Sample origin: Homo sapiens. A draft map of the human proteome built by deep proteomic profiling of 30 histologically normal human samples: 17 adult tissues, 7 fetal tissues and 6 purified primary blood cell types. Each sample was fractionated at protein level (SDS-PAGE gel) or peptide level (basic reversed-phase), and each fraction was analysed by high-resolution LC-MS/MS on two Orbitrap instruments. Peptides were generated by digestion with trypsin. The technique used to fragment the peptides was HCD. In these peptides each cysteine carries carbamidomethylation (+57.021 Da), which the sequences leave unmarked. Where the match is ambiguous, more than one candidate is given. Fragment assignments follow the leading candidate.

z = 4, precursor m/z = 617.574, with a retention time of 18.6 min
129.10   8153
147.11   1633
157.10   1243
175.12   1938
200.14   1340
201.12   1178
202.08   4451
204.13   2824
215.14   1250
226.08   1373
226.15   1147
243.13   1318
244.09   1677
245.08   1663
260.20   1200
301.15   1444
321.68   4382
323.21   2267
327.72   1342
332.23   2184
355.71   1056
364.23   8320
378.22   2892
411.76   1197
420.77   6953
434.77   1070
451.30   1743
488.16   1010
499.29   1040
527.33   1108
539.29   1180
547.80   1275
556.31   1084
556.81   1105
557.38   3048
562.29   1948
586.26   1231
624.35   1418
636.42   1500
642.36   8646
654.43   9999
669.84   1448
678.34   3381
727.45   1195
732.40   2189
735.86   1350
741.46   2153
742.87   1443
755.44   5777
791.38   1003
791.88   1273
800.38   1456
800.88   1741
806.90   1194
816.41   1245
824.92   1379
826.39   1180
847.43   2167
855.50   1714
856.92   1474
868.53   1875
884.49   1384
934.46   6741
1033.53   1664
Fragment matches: 147.11: y1 +K, 204.13: y2 +G, 332.23: y3 +K, 557.38: y5 +PK, 654.43: y6 +P, 327.72: y6++, 741.46: y7 +S, 855.50: y8 +N, 556.81: y10++ +EQ, 735.86: y13++ +NED, 800.38: y14++ +E, 856.92: y15++ +L, 527.33: b4, 642.36: b5 +D, 321.68: b5++, 755.44: b6 +I, 378.22: b6++, 868.53: b7 +L, 434.77: b7++, 499.29: b8++ +E, 556.31: b9++ +N, 678.34: b11++ +ED, 742.87: b12++ +E, 806.90: b13++ +Q, 129.10: y1-H2O, 791.38: y14-H2O++, 791.88: y14-NH3++, 624.35: b5-H2O, 547.80: b9-NH3++, 727.45: a6, 202.08: internal NS, 215.14: internal LE-CO, 226.08: internal EN-H2O, 226.15: internal PK, 243.13: internal LE, 244.09: internal EN, 245.08: internal ED, 323.21: internal PPK, 451.30: internal PPKK, 488.16: internal ENED, 800.88: y14++ isotope
Candidate sequences:
  RLKEDILENEDEQNSPPKKGK 99%
Backbone bonds with an ion: 15 of 20 | Protein: Sister chromatid cohesion protein PDS5 homolog B (PDS5B, Q9NTI5) | Protein's organism: Homo sapiens